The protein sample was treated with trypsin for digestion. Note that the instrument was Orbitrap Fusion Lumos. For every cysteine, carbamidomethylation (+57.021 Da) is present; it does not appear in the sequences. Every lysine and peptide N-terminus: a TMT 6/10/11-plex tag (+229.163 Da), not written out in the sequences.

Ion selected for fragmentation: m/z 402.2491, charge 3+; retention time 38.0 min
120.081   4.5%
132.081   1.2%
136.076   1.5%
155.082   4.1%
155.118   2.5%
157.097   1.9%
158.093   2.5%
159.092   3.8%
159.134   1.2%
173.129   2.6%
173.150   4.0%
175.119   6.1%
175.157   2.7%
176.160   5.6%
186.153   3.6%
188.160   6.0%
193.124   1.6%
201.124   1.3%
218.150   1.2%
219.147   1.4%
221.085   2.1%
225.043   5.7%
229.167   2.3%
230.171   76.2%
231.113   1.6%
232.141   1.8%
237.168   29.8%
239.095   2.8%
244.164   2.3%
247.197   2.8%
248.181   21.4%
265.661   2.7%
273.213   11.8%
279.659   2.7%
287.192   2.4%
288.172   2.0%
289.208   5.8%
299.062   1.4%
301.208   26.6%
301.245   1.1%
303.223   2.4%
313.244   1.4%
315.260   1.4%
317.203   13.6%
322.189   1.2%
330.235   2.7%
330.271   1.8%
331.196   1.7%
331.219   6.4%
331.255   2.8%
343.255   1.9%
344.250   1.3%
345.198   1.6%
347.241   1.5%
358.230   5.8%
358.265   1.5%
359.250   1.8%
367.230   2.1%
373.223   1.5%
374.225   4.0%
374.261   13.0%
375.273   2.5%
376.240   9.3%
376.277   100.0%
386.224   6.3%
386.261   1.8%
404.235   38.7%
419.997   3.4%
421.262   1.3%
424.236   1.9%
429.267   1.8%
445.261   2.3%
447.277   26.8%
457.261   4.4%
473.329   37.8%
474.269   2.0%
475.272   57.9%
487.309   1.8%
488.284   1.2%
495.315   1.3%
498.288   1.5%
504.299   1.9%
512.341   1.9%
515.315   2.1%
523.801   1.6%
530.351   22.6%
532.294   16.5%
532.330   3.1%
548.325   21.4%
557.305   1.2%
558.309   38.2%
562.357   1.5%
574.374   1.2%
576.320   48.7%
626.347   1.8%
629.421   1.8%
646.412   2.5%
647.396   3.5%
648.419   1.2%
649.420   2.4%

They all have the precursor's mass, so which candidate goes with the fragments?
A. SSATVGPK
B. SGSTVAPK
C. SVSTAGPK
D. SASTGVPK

Which one? A, SSATVGPK. Count the b and y ions that match: 9 for A, 5 for B, 5 for C and 7 for D.

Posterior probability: 99%
Explained peaks: 376.277 = y1 | 230.171 = cleaved tag | 475.272 = b3 | 576.320 = b4 | 404.235 = b2 | 558.309 = b4-H2O | 473.329 = y2 | 237.168 = y2^2+ | 447.277 = a3 | 530.351 = y3 | 548.325 = a4 | 317.203 = b1 | 376.240 = a2 | 386.224 = b2-H2O | 289.208 = a1 | 457.261 = b3-H2O | 155.082 = int. GP | 173.129 = int. TV-CO | 157.097 = int. VG | 512.341 = y3-H2O | 359.250 = y1-NH3 | 629.421 = y4 | 358.265 = y1-H2O | 201.124 = int. TV